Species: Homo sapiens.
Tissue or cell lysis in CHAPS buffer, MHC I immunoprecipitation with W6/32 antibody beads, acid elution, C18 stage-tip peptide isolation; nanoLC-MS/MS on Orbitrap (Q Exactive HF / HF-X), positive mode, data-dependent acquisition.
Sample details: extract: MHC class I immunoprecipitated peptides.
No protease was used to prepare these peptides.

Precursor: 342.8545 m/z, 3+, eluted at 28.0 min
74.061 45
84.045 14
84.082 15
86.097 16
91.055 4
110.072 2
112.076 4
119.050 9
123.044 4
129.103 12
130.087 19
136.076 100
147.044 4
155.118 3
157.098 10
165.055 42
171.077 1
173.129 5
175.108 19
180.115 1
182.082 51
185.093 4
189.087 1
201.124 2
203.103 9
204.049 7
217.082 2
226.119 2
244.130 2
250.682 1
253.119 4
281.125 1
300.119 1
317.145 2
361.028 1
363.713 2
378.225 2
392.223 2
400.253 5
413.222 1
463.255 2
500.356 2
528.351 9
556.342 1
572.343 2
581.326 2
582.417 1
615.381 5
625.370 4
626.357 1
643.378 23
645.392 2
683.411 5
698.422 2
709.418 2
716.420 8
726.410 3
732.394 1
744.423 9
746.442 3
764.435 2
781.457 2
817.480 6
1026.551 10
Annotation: y_1 = 182.082, y_2 = 253.119, y_5 = 581.326, y_6 = 709.418, y_8++ = 463.255, b_2 = 203.103, b_2-H2O = 185.093, b_3-H2O = 300.119, a_1 = 74.061, a_2 = 175.108, prec = 1026.551, int(SL-CO) = 173.129, int(TD-CO) = 189.087, int(SL) = 201.124, int(TD) = 217.082, int(DK) = 244.130, int(KSLA) = 400.253, immonium K-NH3 = 84.082, immonium L/I = 86.097, immonium Y = 136.076
Candidate: TTDKKSLAY (98%)
Mods: none | Molecular formula: C45H75N11O16 | Calculated monoisotopic mass: 1025.5393 Da | Matched intensity: 55% | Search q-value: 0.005 | Source protein: Serine/threonine-protein kinase N2 (PKN2, Q16513) | Residues: 73-81 | Organism: Homo sapiens | Precursor neutral mass: 1025.542 Da | Stretches of unproven order: K5-L7